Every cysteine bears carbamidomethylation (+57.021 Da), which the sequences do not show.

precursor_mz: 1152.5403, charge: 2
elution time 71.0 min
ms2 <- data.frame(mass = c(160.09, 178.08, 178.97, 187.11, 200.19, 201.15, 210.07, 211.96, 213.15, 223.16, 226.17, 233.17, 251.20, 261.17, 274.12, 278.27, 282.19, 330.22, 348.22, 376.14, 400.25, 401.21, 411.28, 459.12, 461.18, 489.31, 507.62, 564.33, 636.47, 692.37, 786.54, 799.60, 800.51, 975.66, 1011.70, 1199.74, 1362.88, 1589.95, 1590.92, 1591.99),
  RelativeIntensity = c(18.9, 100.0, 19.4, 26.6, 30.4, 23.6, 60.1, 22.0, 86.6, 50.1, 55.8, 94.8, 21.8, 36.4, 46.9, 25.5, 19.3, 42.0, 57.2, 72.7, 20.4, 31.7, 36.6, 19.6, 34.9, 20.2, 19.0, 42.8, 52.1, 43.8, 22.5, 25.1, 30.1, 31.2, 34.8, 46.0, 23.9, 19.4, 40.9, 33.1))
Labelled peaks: 223.16: a2, 233.17: b2-H2O, 251.20: b2, 330.22: b3-H2O, 348.22: b3, 564.33: y5, 799.60: a8, 1199.74: y11, 1362.88: y12
Peptide: SYPYSAGTDYPKPLAEPDYIG (prob. 0.90)
PTMs: none; Calculated monoisotopic mass: 2303.0634 Da; Intensity explained: 26%; Bond coverage: 5 of 20; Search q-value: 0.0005; Neutral mass: 2303.066 Da; Cleavage: one end was not made by the enzyme; Order not shown by the fragments: S1-Y2, Y4-D9, P11-E16, P17-G21

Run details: The digesting enzyme was trypsin. Acquired with HCD fragmentation. Fragment tolerance: 0.5 m/z.